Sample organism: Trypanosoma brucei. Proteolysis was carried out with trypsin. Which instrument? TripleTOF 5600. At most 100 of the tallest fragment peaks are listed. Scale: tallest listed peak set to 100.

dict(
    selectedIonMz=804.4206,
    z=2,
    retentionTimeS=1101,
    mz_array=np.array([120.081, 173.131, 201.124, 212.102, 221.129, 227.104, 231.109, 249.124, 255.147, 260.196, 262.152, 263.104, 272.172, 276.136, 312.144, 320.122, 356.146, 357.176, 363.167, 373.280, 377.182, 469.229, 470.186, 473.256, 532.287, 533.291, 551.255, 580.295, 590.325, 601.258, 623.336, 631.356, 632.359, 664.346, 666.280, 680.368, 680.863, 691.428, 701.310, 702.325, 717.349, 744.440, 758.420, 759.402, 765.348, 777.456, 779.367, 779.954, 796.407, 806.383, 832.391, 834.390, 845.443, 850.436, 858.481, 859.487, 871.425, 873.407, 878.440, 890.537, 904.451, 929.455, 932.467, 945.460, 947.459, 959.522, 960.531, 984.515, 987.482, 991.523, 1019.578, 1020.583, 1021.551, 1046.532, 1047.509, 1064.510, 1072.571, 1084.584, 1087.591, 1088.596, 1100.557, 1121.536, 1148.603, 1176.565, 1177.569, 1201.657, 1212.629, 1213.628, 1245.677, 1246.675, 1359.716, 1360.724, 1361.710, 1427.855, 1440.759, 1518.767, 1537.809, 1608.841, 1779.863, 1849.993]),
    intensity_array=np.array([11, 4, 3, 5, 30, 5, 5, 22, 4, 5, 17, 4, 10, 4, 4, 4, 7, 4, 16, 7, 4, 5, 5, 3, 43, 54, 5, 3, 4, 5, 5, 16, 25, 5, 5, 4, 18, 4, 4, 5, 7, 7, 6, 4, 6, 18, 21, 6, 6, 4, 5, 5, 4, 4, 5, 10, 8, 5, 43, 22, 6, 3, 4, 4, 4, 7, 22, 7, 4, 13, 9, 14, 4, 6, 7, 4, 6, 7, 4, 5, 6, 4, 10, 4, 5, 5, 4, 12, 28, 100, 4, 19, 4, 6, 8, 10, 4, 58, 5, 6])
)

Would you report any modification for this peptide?
No, there is none to report.

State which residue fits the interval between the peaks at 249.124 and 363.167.
Gap 114.043: asparagine (N), residue mass 114.043.

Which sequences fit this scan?
1) TFNPEEISSMVLLK, near certain, 99%

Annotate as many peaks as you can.
m/z 260.196: y_2
m/z 373.280: y_3
m/z 777.456: y_7
m/z 890.537: y_8
m/z 1019.578: y_9
m/z 1245.677: y_11
m/z 623.336: y_11 2+
m/z 1359.716: y_12
m/z 680.368: y_12 2+
m/z 249.124: b_2
m/z 363.167: b_3
m/z 231.109: b_2-H2O
m/z 221.129: a_2
m/z 120.081: imm F

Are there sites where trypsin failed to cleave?
No.

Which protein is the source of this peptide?
Heat shock 70 kDa protein 4 (P11145), residues 114 to 127.

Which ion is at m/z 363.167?
What appears at m/z 363.167 is b_3, namely the first 3 residues (TFN), charge 1+.